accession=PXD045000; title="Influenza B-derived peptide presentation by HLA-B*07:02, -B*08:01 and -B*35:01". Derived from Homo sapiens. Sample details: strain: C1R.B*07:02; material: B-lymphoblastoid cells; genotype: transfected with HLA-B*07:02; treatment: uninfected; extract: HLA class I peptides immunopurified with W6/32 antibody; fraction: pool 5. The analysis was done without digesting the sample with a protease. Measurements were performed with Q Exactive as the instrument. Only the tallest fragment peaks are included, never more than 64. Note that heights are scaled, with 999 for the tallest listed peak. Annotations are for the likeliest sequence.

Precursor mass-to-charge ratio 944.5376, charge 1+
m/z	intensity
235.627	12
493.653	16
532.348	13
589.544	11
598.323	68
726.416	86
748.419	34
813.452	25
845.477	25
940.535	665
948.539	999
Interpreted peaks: 532.348 [y5], 598.323 [b6], 726.416 [b7], 748.419 [y7], 813.452 [b8], 845.477 [y8]
Top hit: VPSEGKKSL [fairly confident]
Mods: none
Matched intensity: 13%
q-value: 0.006
Stretches of unproven order: S3-E4, G5-K6